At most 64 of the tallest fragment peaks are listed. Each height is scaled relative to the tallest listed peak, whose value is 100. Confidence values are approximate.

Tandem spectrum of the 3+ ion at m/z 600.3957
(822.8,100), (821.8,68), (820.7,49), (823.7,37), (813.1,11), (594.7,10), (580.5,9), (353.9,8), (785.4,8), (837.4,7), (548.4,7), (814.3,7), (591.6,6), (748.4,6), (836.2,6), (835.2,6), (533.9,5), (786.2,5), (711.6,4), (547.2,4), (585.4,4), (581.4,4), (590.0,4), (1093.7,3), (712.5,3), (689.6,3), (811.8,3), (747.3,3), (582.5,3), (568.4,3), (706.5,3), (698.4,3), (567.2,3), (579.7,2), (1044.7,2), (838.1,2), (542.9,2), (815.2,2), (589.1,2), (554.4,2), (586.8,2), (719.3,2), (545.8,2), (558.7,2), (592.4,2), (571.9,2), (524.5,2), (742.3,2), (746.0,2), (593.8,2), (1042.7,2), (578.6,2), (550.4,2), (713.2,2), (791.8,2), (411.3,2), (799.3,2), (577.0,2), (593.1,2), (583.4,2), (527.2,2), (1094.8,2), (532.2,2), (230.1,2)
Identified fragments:
  706.5 y3
  353.9 y3++
  821.8 y4
  1093.7 b5
  813.1 b7++
  822.8 a2
  594.7 prec-H2O+++
  1094.8 b5 iso1
Possible identities:
1) [+304.2071]-K[+304.2071]LGADK[+304.2071]VR: 75%
2) other: 25%

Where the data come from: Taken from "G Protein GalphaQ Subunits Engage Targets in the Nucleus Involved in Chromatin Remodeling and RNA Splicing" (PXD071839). organism=Homo sapiens. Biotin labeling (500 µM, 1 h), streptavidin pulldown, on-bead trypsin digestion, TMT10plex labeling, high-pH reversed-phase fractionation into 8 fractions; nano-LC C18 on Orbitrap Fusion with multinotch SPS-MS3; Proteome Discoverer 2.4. The sample was digested using trypsin. Instrument used: Orbitrap Fusion. Fragmentation used: CID. Fragments were measured at unit resolution, so match them within 0.5 m/z.